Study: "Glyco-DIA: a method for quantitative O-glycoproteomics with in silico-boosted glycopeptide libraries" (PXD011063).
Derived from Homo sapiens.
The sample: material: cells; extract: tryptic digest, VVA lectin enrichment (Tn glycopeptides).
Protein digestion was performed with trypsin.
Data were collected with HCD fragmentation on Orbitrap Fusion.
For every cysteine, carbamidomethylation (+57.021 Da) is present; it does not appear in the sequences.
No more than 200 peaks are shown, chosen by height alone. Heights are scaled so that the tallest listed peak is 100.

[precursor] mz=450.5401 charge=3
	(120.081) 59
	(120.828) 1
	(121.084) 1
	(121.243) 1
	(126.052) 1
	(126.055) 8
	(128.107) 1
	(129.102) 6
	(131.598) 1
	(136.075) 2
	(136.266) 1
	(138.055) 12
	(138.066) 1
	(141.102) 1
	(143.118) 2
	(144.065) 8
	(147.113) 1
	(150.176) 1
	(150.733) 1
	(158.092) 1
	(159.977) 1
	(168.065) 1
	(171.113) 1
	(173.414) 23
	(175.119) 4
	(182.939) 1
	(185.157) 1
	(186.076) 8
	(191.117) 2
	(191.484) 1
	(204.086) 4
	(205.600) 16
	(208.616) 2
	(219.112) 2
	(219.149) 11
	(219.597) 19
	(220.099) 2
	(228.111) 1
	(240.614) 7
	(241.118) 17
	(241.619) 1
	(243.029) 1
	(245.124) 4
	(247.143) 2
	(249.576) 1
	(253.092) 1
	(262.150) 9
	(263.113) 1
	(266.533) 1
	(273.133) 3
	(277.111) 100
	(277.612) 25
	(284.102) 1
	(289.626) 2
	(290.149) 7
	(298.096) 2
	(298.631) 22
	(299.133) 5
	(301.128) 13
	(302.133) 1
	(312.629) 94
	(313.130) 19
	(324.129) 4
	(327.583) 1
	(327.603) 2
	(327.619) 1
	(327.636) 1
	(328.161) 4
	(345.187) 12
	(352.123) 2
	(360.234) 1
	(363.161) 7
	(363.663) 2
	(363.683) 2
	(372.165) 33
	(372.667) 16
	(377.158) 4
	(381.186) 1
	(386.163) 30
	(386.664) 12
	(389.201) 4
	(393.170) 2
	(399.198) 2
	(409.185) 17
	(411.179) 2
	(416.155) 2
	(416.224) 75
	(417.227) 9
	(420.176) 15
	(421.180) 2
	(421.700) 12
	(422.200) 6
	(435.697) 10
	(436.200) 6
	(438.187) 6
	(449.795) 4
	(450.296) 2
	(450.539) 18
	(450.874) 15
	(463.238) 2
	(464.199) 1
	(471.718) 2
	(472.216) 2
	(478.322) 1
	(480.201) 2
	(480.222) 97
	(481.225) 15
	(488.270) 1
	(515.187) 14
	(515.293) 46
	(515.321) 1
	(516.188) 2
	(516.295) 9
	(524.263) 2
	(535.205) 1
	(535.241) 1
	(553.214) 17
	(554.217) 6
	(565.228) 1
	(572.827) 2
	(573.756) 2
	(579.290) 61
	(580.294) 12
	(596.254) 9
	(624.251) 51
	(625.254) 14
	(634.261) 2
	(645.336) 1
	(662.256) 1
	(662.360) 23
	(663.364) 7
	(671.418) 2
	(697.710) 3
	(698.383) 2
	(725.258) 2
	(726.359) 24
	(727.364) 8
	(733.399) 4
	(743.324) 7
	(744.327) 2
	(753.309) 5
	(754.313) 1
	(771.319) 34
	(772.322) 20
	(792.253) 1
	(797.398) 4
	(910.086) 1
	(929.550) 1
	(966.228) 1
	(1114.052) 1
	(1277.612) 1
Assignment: HYHDAFVAM[Oxidation]SR
How sure: 99%
PTMs: oxidation on M9
Molecular formula: C59H84N18O17S
Monoisotopic mass: 1348.5983 Da
Precursor mass error: +0.2 ppm
Explained intensity: 78%
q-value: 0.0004
Protein: Kelch-like protein 17 (KLHL17, Q6TDP4)
Residues: 74-84
Taxon: Homo sapiens
Precursor neutral mass: 1348.598 Da
Residues the ladder does not order: H1-Y2
Labelled peaks: 175.12 [y1], 262.15 [y2], 409.19 [y3], 480.22 [y4], 240.61 [y4²⁺], 579.29 [y5], 290.15 [y5²⁺], 726.36 [y6], 363.68 [y6²⁺], 797.40 [y7], 399.20 [y7²⁺], 301.13 [b2], 438.19 [b3], 219.60 [b3²⁺], 553.21 [b4], 277.11 [b4²⁺], 624.25 [b5], 312.63 [b5²⁺], 771.32 [b6], 386.16 [b6²⁺], 435.70 [b7²⁺], 158.09 [y1-NH3], 245.12 [y2-NH3], 345.19 [y3-CH4SO], 416.22 [y4-CH4SO], 208.62 [y4-CH4SO²⁺], 515.29 [y5-CH4SO], 662.36 [y6-CH4SO], 733.40 [y7-CH4SO], 420.18 [b3-H2O], 535.21 [b4-H2O], 753.31 [b6-H2O], 377.16 [b6-H2O²⁺], 273.13 [a2], 596.25 [a5], 743.32 [a6], 450.54 [precursor³⁺], 143.12 [internal-VA-CO], 171.11 [internal-VA], 191.12 [internal-AF-CO], 219.11 [internal-AF], 219.15 [internal-FV-CO], 247.14 [internal-FV], 253.09 [internal-HD], 324.13 [internal-HDA], 416.16 [internal-YHD], 120.08 [immonium F], 136.08 [immonium Y], 121.08 [immonium F isotope], 220.10 [b3²⁺ isotope], 277.61 [b4²⁺ isotope], 302.13 [b2 isotope], 313.13 [b5²⁺ isotope], 386.66 [b6²⁺ isotope], 417.23 [y4-CH4SO isotope], 421.18 [b3-H2O isotope], 436.20 [b7²⁺ isotope], 450.87 [precursor³⁺ isotope], 481.23 [y4 isotope], 516.30 [y5-CH4SO isotope], 554.22 [b4 isotope], 580.29 [y5 isotope], 625.25 [b5 isotope], 663.36 [y6-CH4SO isotope], 727.36 [y6 isotope], 744.33 [a6 isotope], 754.31 [b6-H2O isotope], 772.32 [b6 isotope]